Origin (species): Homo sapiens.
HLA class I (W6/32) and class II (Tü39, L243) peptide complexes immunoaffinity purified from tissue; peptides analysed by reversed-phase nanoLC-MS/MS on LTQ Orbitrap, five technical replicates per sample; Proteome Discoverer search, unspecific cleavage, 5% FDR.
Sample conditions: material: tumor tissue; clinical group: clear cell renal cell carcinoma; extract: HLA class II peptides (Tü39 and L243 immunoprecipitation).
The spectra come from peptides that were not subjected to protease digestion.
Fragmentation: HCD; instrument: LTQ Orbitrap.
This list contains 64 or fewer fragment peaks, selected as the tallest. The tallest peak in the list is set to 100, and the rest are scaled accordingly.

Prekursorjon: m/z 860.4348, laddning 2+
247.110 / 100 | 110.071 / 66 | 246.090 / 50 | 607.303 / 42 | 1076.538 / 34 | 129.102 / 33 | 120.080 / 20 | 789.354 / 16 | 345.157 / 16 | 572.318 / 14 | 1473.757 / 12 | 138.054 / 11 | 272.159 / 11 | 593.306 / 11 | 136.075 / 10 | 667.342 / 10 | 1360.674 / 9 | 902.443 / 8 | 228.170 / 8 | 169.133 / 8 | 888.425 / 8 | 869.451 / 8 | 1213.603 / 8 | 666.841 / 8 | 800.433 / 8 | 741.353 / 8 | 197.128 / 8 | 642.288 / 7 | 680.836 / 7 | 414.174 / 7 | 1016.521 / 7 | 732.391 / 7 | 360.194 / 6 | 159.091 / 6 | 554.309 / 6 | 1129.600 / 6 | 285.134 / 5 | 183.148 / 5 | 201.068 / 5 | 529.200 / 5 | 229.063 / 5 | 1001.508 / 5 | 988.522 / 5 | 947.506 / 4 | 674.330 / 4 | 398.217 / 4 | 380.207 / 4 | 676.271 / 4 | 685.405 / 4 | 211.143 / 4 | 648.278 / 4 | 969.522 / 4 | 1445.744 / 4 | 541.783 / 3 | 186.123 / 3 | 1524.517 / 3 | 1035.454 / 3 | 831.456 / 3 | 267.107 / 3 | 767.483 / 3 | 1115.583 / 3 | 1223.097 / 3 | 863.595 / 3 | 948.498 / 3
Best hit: MNVKVLDFEHFLPM
Confidence in the match: 99%
Mods: none
Calculated monoisotopic mass: 1718.8524 Da
Mass error: +1.5 ppm
Explained intensity: 64%
Cleavages seen: 10 of 13
Protein match: Myosin light polypeptide 6 (MYL6, P60660)
Location: 60-73
Measured neutral mass: 1718.855 Da
Stretches of unproven order: M1-N2, K4-V5, P13-M14
Peaks accounted for: 247.110 = y2 | 110.071 = immonium H | 246.090 = b2 | 607.303 = b10^2 | 1076.538 = b9 | 120.080 = immonium F | 345.157 = b3 | 572.318 = b5 | 1473.757 = b12 | 1360.674 = b11 | 228.170 = internal VK | 1213.603 = b10 | 800.433 = b7 | 680.836 = b11^2 | 414.174 = internal FEH | 360.194 = y3 | 554.309 = b5-18 | 285.134 = internal HF | 183.148 = internal LP-28 | 529.200 = internal DFEH | 229.063 = b2-17 | 947.506 = b8 | 398.217 = internal HFL | 685.405 = b6 | 211.143 = internal LP | 1035.454 = y8 | 267.107 = internal EH